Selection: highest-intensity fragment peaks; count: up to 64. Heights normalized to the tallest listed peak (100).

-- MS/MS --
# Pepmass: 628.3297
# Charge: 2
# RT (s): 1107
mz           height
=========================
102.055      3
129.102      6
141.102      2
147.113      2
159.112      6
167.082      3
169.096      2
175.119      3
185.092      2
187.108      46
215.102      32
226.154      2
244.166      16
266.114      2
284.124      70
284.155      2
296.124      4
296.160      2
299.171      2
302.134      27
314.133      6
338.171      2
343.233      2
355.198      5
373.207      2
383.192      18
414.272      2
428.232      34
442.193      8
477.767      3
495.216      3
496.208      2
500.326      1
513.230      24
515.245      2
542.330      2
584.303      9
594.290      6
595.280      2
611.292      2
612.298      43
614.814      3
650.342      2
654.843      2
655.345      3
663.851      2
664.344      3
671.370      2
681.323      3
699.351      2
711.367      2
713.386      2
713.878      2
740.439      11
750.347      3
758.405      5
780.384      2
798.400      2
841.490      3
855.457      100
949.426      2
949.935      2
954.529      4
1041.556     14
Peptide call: DVSVPSEQAVPK (99%)
PTMs: none | Formula: C54H90N14O20 | Monoisotopic mass: 1254.6456 Da | Error: -0.6 ppm | Explained intensity: 83% | Bond coverage: 10 of 11 | From protein: Lipoprotein (Amuc_1217, B2URF7) | Measured neutral mass: 1254.645 Da
What each peak is: 102.055 E immonium | 129.102 y1-H2O | 147.113 y1 | 167.082 int. PS-H2O | 185.092 int. PS | 187.108 a2 | 215.102 b2 | 226.154 y2-H2O | 244.166 y2 | 284.124 b3-H2O | 296.124 int. PSE-H2O | 299.171 int. QAV | 302.134 b3 | 314.133 int. PSE | 343.233 y3 | 383.192 b4-H2O | 414.272 y4 | 428.232 y8++ | 442.193 int. PSEQ | 477.767 y9++ | 513.230 int. PSEQA | 542.330 y5 | 612.298 int. PSEQAV | 671.370 y6 | 758.405 y7 | 855.457 y8 | 954.529 y9 | 1041.556 y10

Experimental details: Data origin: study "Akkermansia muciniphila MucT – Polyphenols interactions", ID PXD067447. The sample material stems from Akkermansia muciniphila ATCC BAA-835. Conditions of this sample: strain: MucT (ATCC BAA-835); material: cells; medium: basal medium; treatment: vehicle control; time: 21 h. The sample was digested using trypsin. The mass spectrometer used was Orbitrap Exploris 480, with HCD as the fragmentation method.